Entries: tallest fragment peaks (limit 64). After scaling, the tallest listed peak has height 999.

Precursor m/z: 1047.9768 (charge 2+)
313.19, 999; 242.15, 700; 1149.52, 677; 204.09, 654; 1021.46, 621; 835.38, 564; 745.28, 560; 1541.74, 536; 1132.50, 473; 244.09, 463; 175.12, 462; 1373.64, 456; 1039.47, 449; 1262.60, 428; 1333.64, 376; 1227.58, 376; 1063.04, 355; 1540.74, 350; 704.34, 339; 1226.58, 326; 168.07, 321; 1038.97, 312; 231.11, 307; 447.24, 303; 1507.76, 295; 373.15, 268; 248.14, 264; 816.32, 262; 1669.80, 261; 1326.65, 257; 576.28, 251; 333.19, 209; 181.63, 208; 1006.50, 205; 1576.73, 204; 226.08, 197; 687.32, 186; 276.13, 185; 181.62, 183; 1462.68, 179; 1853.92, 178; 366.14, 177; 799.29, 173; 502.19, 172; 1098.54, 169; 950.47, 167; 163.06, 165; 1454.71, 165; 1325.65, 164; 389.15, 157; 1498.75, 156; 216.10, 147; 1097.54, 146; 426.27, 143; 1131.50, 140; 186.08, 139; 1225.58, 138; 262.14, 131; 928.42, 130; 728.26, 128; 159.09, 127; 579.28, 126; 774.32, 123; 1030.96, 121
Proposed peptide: QFNENEAIQWMQENWK (99%)
Modifications: none
Molecular formula: C93H131N25O29S
Precursor mass error: +6.0 ppm
Bonds covered: 12 of 15
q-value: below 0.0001
From protein: Elongation of very long chain fatty acids protein 6 (LOC100763438, A0A061IQX5)
Taxon: Cricetulus griseus
Precursor neutral mass: 2093.939 Da
Order taken from the database: Q1-F2, N3-E4, W15-K16
Fragment assignments:
y8	1149.52
y7	1021.46
y6	835.38
b6-NH3	745.28
y8-NH3	1132.50
internal-NE	244.09
precursor-H2O++ isotope	1039.47
y9	1262.60
y10	1333.64
y5	704.34
precursor-H2O++	1038.97
y3	447.24
b3-NH3	373.15
a2	248.14
b7-NH3	816.32
y4	576.28
y2	333.19
y12	1576.73
internal-NE-H2O	226.08
y5-NH3	687.32
b2	276.13
y11	1462.68
b4-NH3	502.19
internal-MQE	389.15
internal-NE-CO	216.10
y8-H2O	1131.50
b8-H2O	928.42
Imm-W	159.09
Probable co-eluting peptide: LQALQSQVEFLEQSMVDK (2+, m/z 1047.04): b2 242.15, y2 262.14, b3 313.19, b4 426.27, y5 579.28, y10 1225.58

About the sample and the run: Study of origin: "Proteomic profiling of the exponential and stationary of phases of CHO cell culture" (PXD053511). Sample source (organism): Cricetulus griseus. For digestion, trypsin was used. Recorded with HCD fragmentation (instrument: Orbitrap Eclipse).